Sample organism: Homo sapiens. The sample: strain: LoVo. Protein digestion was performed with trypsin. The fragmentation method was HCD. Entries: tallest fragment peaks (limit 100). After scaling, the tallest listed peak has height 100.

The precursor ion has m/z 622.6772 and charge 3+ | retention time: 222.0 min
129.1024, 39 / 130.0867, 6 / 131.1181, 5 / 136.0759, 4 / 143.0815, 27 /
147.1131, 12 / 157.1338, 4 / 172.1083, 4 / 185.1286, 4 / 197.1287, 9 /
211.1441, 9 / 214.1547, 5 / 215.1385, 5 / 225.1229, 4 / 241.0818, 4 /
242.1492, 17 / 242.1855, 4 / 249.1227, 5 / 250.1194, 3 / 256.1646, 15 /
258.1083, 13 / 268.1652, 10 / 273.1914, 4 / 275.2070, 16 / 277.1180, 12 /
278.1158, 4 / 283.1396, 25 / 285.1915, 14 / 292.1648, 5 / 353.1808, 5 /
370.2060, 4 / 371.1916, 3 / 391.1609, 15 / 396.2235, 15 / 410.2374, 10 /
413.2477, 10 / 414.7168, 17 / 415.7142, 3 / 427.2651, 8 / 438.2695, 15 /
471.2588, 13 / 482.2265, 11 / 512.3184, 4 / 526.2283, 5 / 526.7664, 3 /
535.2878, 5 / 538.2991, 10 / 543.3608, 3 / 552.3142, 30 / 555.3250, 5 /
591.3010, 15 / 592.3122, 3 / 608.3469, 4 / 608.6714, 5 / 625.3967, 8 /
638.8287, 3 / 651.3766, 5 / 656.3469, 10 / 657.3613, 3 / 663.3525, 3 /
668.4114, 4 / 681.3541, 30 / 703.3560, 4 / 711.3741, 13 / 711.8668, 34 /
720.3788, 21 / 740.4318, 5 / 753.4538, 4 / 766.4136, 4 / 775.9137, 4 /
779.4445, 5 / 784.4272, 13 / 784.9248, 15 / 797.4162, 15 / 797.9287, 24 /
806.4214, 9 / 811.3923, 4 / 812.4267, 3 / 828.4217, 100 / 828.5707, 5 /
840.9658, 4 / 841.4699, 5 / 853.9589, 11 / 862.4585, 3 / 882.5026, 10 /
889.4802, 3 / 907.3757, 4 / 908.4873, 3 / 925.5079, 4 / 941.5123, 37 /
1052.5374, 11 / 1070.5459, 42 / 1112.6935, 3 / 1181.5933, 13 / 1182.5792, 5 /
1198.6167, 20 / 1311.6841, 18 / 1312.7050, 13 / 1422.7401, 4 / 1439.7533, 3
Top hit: [Carbamyl]-AALKQLQEIFENYKK, high, 99%
Error: +2.7 ppm; Share of listed intensity explained: 68%; Backbone bonds with an ion: 13 of 14; Protein: Nucleoprotein TPR (TPR, P12270); Protein's organism: Homo sapiens; Measured neutral mass: 1865.010 Da
Ion assignments:
- 828.4217: y_6
- 1070.5459: y_8
- 129.1024: y_1-H2O
- 941.5123: y_7
- 711.8668: y_11-NH3^2
- 681.3541: y_5
- 552.3142: y_4
- 720.3788: y_11^2
- 1198.6167: y_9
- 1311.6841: y_10
- 414.7168: y_6^2
- 242.1492: internal QL
- 275.2070: y_2
- 784.9248: y_12^2 iso1
- 391.1609: internal FEN
- 591.3010: y_9-NH3^2
- 438.2695: y_3
- 784.4272: y_12^2
- 258.1083: internal QE
- 711.3741: y_11-H2O^2
- 1181.5933: y_9-NH3
- 471.2588: y_7^2
- 147.1131: y_1
- 277.1180: internal FE
- 1052.5374: y_8-H2O
- 656.3469: y_10^2
- 410.2374: b_4-NH3
- 538.2991: b_5-NH3
- 427.2651: b_4
- 130.0867: y_1-NH3
- 555.3250: b_5
- 841.4699: y_13^2 iso1
- 651.3766: b_6-NH3
- 249.1227: internal FE-CO
- 214.1547: internal QL-CO
- 779.4445: b_7-NH3
- 292.1648: internal YK
- 353.1808: internal LQE-H2O
- 535.2878: y_4-NH3
- 1422.7401: y_11-NH3
- 775.9137: y_12-NH3^2
- 668.4114: b_6
- 136.0759: immonium Y
- 840.9658: y_13^2
- 925.5079: b_8
- 185.1286: internal AL
- 370.2060: internal QLQ
- 811.3923: y_6-NH3
- 242.1855: internal LK
- 157.1338: internal AL-CO
- 908.4873: b_8-NH3
- 1439.7533: y_11
- 663.3525: y_5-H2O
- 526.7664: y_8-H2O^2
- 371.1916: internal LQE